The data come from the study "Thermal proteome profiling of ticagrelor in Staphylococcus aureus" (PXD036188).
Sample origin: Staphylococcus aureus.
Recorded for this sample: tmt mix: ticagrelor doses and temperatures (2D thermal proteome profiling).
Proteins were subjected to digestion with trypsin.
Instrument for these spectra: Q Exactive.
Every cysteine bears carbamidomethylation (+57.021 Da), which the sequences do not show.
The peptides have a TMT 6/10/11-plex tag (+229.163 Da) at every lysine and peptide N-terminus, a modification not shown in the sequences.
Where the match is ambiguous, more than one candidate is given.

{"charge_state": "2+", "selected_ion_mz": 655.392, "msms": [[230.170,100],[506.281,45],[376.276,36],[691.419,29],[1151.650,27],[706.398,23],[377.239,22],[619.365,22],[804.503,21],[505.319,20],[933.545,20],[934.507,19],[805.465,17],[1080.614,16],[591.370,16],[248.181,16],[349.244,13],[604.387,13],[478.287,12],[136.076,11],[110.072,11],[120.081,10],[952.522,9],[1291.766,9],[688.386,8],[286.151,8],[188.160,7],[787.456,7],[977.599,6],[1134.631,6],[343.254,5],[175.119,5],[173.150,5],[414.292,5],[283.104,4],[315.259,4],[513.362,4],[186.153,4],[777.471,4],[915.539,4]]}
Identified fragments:
- y1, 376.276
- y2, 505.319
- y3, 604.387
- y4, 691.419
- y5, 804.503
- y6, 933.545
- b1, 377.239
- b2, 506.281
- b3, 619.365
- b4, 706.398
- b5, 805.465
- b6, 934.507
- y6-H2O, 915.539
- b4-H2O, 688.386
- b5-H2O, 787.456
- a1, 349.244
- a2, 478.287
- a3, 591.370
- a5, 777.471
- imm. F, 120.081
- cleaved tag, 230.170
Rank 1: FELSVEK (confidence 99%)
Modifications: only the fixed ones
Neutral mass: 1308.769 Da